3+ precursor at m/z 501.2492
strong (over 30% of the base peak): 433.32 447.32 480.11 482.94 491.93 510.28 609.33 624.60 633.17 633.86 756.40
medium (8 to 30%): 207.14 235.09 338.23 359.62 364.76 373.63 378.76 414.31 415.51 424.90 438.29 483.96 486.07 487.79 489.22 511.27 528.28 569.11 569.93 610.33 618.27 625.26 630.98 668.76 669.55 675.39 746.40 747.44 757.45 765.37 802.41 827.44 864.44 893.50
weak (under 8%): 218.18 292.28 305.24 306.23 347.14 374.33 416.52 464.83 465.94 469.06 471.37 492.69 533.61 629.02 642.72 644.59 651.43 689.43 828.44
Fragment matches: y(2) +AK at 218.18; y(3) +E at 347.14; y(4) +Y at 510.28; y(5) +V at 609.33; y(5) 2+ at 305.24; y(6) +F at 756.40; y(6) 2+ at 378.76; y(7) +A at 827.44; y(12) 2+ at 630.98; b(5) at 471.37; b(6) +G at 528.28; b(7) +M(ox) at 675.39; b(7) 2+ at 338.23; b(8) +A at 746.40; b(8) 2+ at 373.63; b(9) +F at 893.50; b(9) 2+ at 447.32; b(8)-H2O 2+ at 364.76; b(9)-H2O 2+ at 438.29; b(12)-H2O 2+ at 633.86; b(4) or y(7) 2+ at 414.31; y(8) 2+ or b(10)-H2O 2+ at 487.79; y(5) 13C at 610.33; b(8) 13C at 747.44; y(6) 13C at 757.45; y(7) 13C at 828.44
ID: KIGDGGM(ox)AFVYEAK
Match confidence: 99%
Close rivals: none found
PTMs: oxidation on M7 | Chemical formula: C67H104N16O21S | Precursor mass error: -1.7 ppm | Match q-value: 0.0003 | Stretches of unproven order: K1-I2, G3-G5, A13-K14

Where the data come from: The biological source of the sample is Clostridioides difficile 050-P50-2011. Cells lysed by sonication in urea/thiourea/CHAPS buffer, acetone precipitation, SDS-PAGE with lanes cut into 10 slices, in-gel trypsin digestion; nanoLC (self-packed C18, 80 min acetic acid/acetonitrile gradient) on an Orbitrap Elite. Digestion: trypsin. Instrument: LTQ Orbitrap Elite (fragmentation by CID). Expect fragment mass errors of up to 0.5 m/z.